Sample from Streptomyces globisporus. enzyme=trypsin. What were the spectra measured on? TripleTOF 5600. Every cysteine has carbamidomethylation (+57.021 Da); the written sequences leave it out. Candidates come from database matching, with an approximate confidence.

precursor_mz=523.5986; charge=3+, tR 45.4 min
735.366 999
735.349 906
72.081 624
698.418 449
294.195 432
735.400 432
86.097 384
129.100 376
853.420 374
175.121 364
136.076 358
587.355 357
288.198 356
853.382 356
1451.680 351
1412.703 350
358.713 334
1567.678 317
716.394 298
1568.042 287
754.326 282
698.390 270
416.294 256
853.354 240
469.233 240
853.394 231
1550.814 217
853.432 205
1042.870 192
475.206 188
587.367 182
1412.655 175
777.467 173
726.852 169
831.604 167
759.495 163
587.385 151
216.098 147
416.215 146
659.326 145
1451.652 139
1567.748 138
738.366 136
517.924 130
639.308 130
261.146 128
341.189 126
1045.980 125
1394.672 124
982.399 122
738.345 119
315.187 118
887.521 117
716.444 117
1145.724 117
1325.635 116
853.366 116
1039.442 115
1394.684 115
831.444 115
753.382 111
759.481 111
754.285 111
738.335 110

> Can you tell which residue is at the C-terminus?
Arginine, i.e. R.

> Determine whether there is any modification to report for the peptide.
No, there is none to report.

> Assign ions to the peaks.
[(175.121, "y(1)+"), (288.198, "y(2)+"), (416.294, "y(3)+"), (587.367, "y(5)+"), (716.394, "y(6)+"), (358.713, "y(6)++"), (831.444, "y(7)+"), (416.215, "y(7)++"), (1412.703, "y(11)+"), (735.366, "y(12)++"), (738.366, "b(6)+"), (853.382, "b(7)+"), (1039.442, "b(9)+"), (1394.672, "b(12)+"), (698.390, "y(6)-H2O+"), (1394.684, "y(11)-H2O+"), (1451.680, "y(12)-H2O+"), (726.852, "y(12)-NH3++"), (129.100, "a(2)+"), (517.924, "precursor-NH3+++"), (72.081, "immonium V"), (86.097, "immonium L/I"), (136.076, "immonium Y")]

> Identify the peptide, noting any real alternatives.
VGYRFDDEGNKIR
Match confidence: 0.99
Could also be: none in contention

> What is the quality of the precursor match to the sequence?
We calculate m/z 523.5987, so the error is -0.2 ppm.